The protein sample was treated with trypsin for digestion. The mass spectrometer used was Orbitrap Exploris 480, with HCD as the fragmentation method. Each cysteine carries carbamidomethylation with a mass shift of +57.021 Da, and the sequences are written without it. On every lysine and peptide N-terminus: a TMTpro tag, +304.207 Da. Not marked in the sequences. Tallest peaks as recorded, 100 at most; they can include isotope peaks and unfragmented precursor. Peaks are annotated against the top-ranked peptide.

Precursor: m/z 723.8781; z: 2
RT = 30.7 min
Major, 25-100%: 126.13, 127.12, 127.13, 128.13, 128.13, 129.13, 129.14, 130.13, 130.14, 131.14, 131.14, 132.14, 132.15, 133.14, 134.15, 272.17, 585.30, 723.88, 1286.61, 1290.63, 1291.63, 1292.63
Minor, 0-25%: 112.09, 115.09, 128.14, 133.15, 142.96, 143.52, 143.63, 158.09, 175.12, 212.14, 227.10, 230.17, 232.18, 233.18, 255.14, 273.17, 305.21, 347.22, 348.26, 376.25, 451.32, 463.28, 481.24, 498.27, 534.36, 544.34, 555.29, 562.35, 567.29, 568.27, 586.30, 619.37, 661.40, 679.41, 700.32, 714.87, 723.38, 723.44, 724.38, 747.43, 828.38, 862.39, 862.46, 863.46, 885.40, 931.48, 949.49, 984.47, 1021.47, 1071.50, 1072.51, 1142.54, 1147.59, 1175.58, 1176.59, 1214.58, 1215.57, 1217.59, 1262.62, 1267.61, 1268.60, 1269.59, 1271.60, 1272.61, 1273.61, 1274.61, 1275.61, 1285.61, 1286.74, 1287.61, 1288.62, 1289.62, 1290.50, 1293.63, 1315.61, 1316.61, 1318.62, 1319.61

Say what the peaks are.
y1 +R (175.12), y2 +P (272.17), y4 +PE (498.27), y5 +S (585.30), y6 +D (700.32), y7 +Q (828.38), y8 +G (885.40), y9 +V (984.47), y10 +S (1071.50), b1 +A (376.25), b2 +S (463.28), b3 +V (562.35), b4 +G (619.37), b5 +Q (747.43), b6 +D (862.46), b7 +S (949.49), b9 +PE (1175.58), y1-NH3 (158.09), y2-NH3 (255.14), y4-NH3 (481.24), y5-H2O (567.29), y5-NH3 (568.27), b3-H2O (544.34), b7-H2O (931.48), a1 (348.26), a3 (534.36), a9 (1147.59), precursor-H2O++ (714.87), precursor++ (723.88), internal-PE (227.10), imm R-NH3 (112.09), intact tag (305.21), tag reporter (126.13), tag reporter (127.12), tag reporter (127.13), tag reporter (128.13), tag reporter (128.13), tag reporter (128.14), tag reporter (129.13), tag reporter (129.14), tag reporter (130.13), tag reporter (130.14), tag reporter (131.14), tag reporter (131.14), tag reporter (132.14), tag reporter (132.15), tag reporter (133.14), tag reporter (133.15), tag reporter (134.15), y2 M+1 (273.17), y5 M+1 (586.30), precursor++ M+1 (724.38), b6 M+1 (863.46), y10 M+1 (1072.51), b9 M+1 (1176.59)

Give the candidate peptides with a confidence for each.
ASVGQDSPEPR, 99%

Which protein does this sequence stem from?
Plexin domain-containing protein 2 (PLXDC2, Q6UX71), residues 80 to 90.

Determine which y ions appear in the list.
y1, y2, y4, y5, y6, y7, y8, y9 and y10.

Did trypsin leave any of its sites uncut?
None.